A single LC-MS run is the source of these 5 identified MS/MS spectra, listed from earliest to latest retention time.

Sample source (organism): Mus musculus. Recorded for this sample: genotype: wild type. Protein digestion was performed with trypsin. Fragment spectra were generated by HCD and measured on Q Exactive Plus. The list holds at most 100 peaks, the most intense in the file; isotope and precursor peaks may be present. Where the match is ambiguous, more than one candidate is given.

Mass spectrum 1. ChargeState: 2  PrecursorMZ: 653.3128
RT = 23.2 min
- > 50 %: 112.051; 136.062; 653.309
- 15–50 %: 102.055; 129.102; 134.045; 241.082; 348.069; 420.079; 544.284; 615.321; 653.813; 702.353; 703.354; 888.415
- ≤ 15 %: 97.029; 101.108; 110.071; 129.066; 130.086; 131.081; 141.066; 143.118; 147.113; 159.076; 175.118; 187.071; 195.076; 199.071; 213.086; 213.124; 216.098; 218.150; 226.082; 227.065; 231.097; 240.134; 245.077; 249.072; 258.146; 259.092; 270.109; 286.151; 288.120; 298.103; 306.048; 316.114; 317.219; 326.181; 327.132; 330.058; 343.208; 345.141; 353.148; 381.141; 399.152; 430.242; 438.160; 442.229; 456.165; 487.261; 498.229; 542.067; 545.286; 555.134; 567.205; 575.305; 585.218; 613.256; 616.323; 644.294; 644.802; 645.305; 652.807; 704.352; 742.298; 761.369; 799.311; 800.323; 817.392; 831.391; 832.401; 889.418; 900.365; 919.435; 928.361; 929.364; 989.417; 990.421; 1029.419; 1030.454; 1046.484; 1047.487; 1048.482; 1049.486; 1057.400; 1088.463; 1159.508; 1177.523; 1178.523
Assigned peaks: [(101.108, "a1"), (102.055, "imm. E"), (129.102, "y1-H2O"), (130.086, "y1-NH3"), (147.113, "y1"), (218.150, "y2"), (240.134, "b2-H2O"), (258.146, "b2"), (317.219, "y3"), (575.305, "y5"), (644.802, "parent-NH3^2+"), (645.305, "parent-NH3^2+ 13C"), (653.309, "parent^2+"), (653.813, "parent^2+ 13C"), (761.369, "y7"), (919.435, "y9"), (989.417, "b9"), (990.421, "b9 13C"), (1048.482, "y10"), (1049.486, "y10 13C"), (1088.463, "b10"), (1159.508, "b11"), (1177.523, "y11"), (1178.523, "y11 13C")]
Candidate: KEESAGEEQ[+0.9840]VAK (secure)
Modifications: deamidation on Q9; Bond coverage: 8 of 11; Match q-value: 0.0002; Measured neutral mass: 1304.611 Da; Order not shown by the fragments: S4-A5, G6-E7, E8-Q9

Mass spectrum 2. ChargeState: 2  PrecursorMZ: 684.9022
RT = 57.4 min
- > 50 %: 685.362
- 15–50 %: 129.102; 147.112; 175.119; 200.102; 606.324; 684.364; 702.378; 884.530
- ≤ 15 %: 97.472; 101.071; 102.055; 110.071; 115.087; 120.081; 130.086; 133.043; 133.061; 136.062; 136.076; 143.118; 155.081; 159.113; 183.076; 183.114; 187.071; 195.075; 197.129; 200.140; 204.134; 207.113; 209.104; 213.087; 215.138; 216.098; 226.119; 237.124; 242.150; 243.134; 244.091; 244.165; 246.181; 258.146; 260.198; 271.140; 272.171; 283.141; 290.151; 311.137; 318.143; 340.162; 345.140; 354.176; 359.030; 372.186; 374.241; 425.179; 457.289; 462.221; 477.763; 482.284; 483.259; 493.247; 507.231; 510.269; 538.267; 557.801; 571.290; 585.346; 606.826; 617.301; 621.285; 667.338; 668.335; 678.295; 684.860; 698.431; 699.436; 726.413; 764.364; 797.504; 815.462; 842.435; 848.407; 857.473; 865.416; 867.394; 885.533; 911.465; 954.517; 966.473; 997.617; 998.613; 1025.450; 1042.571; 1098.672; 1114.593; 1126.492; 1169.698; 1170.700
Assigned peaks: [(101.071, "imm. Q"), (175.119, "y1"), (183.076, "b2-NH3"), (200.102, "b2"), (271.140, "b3"), (272.171, "y2"), (354.176, "b4-H2O"), (372.186, "b4"), (457.289, "y3"), (585.346, "y4"), (698.431, "y5"), (699.436, "y5 13C"), (797.504, "y6"), (884.530, "y7"), (885.533, "y7 13C"), (997.617, "y8"), (998.613, "y8 13C"), (1169.698, "y10"), (1170.700, "y10 13C")]
Candidate: AQATISVLQK[+57.0215]PR (probable)
Modifications: carbamidomethylation on K10; Bond coverage: 10 of 11; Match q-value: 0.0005; Measured neutral mass: 1367.790 Da; Order not shown by the fragments: A1-Q2

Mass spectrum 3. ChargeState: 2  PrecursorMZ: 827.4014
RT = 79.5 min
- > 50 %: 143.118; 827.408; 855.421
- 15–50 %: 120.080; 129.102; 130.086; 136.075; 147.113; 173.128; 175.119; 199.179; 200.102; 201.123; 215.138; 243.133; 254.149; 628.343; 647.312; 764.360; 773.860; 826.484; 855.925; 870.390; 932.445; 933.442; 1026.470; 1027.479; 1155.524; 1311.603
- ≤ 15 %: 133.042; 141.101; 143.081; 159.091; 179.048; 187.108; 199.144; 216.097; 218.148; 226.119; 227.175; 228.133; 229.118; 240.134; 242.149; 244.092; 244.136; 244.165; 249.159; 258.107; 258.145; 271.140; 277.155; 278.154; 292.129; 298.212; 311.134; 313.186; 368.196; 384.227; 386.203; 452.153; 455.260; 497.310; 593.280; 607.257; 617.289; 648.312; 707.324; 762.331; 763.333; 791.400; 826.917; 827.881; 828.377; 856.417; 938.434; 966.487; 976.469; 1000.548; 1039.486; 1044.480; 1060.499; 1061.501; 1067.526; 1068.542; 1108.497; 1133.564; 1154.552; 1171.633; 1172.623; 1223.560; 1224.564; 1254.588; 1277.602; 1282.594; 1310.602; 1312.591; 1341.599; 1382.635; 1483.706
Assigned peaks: [(129.102, "y1-H2O"), (130.086, "y1-NH3"), (136.075, "imm. Y"), (143.118, "a1"), (147.113, "y1"), (244.165, "a2"), (254.149, "b2-H2O"), (258.145, "y2-H2O"), (368.196, "b3-H2O"), (386.203, "b3"), (593.280, "y5"), (628.343, "b5"), (707.324, "y6"), (827.408, "parent^2+"), (870.390, "y7"), (1026.470, "y9"), (1027.479, "y9 13C"), (1044.480, "b9-NH3"), (1155.524, "y10"), (1277.602, "b11"), (1382.635, "y12"), (1483.706, "y13")]
Candidate: [+57.0215]-LTNLEGVYNSETEK (probable)
Modifications: carbamidomethylation on the N-terminus; Bond coverage: 10 of 13; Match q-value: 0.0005; Measured neutral mass: 1652.788 Da; Order not shown by the fragments: G6-V7, S10-E11, T12-E13

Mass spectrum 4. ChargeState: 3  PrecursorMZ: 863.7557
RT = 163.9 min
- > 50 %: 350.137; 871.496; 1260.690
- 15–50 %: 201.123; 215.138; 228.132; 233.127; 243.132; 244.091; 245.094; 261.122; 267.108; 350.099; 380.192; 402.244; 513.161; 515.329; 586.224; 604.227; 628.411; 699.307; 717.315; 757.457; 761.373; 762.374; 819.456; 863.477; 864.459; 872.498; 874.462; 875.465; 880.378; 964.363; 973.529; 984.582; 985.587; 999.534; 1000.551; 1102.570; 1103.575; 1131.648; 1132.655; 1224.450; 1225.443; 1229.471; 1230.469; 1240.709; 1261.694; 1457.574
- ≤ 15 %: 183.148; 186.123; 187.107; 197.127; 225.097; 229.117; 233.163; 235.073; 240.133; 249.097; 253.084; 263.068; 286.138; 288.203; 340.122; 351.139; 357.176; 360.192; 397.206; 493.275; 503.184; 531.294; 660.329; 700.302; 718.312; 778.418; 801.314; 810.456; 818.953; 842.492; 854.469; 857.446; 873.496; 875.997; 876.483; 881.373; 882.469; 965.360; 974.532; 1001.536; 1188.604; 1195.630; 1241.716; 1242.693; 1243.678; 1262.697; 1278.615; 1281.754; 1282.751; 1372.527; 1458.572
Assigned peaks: [(197.127, "int. TI-H2O"), (201.123, "int. VE-CO"), (215.138, "int. TI"), (225.097, "b2"), (228.132, "int. IN"), (229.117, "int. VE"), (235.073, "int. SM[+15.9949]"), (243.132, "int. EI"), (244.091, "int. NE"), (263.068, "int. M[+15.9949]D"), (288.203, "y2"), (340.122, "b3"), (350.099, "int. SM[+15.9949]D"), (357.176, "int. INE"), (402.244, "y3"), (503.184, "b4"), (513.161, "int. YSM[+15.9949]D"), (515.329, "y4"), (586.224, "b5-H2O"), (604.227, "b5"), (628.411, "y5"), (699.307, "b6-H2O"), (717.315, "b6"), (718.312, "b6 13C"), (757.457, "y6"), (854.469, "y7-NH3"), (871.496, "y7"), (872.498, "y7 13C"), (873.496, "y7 13C2"), (880.378, "b7"), (881.373, "b7 13C"), (984.582, "y8"), (985.587, "y8 13C"), (1131.648, "y9"), (1132.655, "y9 13C"), (1229.471, "b10"), (1230.469, "b10 13C"), (1242.693, "y10-H2O"), (1243.678, "y10-NH3"), (1260.690, "y10"), (1261.694, "y10 13C"), (1262.697, "y10 13C2"), (1457.574, "b12"), (1458.572, "b12 13C")]
Candidate: SHDYTIYSM[+15.9949]DVEFINEILNIR at M+1 (secure)
Modifications: oxidation on M9; Bond coverage: 16 of 20; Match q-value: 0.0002; Measured neutral mass: 2588.245 Da (M+1 peak); Order not shown by the fragments: S1-H2, S8-D10, I20-R21

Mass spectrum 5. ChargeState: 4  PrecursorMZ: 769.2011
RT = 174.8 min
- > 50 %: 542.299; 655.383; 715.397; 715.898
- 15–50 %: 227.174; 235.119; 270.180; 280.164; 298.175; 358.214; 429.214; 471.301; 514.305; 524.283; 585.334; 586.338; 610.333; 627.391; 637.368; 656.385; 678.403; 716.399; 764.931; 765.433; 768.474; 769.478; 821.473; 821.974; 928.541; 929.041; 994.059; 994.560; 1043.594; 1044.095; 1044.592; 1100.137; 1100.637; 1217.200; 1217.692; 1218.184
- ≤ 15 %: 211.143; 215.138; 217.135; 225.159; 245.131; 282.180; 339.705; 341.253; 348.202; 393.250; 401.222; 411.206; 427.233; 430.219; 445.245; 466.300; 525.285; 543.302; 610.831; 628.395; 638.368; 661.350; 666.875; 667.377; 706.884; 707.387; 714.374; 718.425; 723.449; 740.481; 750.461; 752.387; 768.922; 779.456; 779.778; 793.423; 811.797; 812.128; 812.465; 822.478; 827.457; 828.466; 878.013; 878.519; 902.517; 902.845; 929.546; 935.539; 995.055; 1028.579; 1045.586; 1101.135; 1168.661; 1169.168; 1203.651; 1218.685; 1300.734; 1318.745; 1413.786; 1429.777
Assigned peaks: [(270.180, "b3"), (282.180, "int. ALP"), (339.705, "y5^2+"), (348.202, "int. LPH"), (401.222, "y3-NH3"), (445.245, "int. LVMT"), (514.305, "y4-NH3"), (610.333, "y11^2+"), (610.831, "y11^2+ 13C"), (666.875, "y12^2+"), (667.377, "y12^2+ 13C"), (678.403, "y5"), (706.884, "y13-NH3^2+"), (707.387, "y13-NH3^2+ 13C"), (715.397, "y13^2+"), (715.898, "y13^2+ 13C"), (716.399, "y13^2+ 13C2"), (764.931, "y14^2+"), (765.433, "y14^2+ 13C"), (779.456, "y21^3+"), (793.423, "y6"), (811.797, "y22^3+"), (812.128, "y22^3+ 13C"), (812.465, "y22^3+ 13C2"), (821.473, "y15^2+"), (821.974, "y15^2+ 13C"), (822.478, "y15^2+ 13C2"), (878.013, "y16^2+"), (878.519, "y16^2+ 13C"), (928.541, "y17^2+"), (929.041, "y17^2+ 13C"), (929.546, "y17^2+ 13C2"), (994.059, "y18^2+"), (994.560, "y18^2+ 13C"), (995.055, "y18^2+ 13C2"), (1043.594, "y19^2+"), (1044.095, "y19^2+ 13C"), (1044.592, "y19^2+ 13C2"), (1100.137, "y20^2+"), (1100.637, "y20^2+ 13C"), (1101.135, "y20^2+ 13C2"), (1168.661, "y21^2+"), (1169.168, "y21^2+ 13C"), (1217.200, "y22^2+"), (1217.692, "b12"), (1218.685, "b12 13C"), (1300.734, "b13-H2O"), (1318.745, "b13"), (1429.777, "y13")]
Candidate: VGLVSALPHLVMTIIVPIGGQIADFLRSR at M+1 (secure)
Modifications: none; Bond coverage: 15 of 28; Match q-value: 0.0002; Measured neutral mass: 3072.775 Da (M+1 peak); Order not shown by the fragments: V1-L3, V4-L7, G19-A23, F25-R29